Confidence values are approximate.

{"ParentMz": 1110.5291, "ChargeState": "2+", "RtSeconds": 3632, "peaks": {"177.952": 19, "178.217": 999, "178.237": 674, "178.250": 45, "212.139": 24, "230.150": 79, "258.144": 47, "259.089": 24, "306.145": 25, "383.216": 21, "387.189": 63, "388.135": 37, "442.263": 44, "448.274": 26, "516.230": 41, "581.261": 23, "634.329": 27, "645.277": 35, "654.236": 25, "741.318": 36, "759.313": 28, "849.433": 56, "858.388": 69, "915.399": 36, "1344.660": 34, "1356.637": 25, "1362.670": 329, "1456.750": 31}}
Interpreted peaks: y4 (448.274), y6 +AD (634.329), y9 +SGA (849.433), y14 (1362.670), b2 +(cam)-SI (258.144), b3 +E (387.189), b4 +E (516.230), b5 +E (645.277), b6 +N (759.313), b7 +V (858.388), y14-H2O (1344.660), b6-H2O (741.318), a2 (230.150), EEE internal (388.135)
Likeliest peptide: (cam)-SIEEENVPTTVDSGAADTTVK 40%; else something unlisted 60%
Precursor neutral mass: 2219.044 Da

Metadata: The origin of the sample is Arabidopsis thaliana. Sample details: strain: Col-0; method: IP-MS, 140 min gradient, Orbitrap. The peptides come from proteins digested with trypsin. Fragment ions were generated by HCD.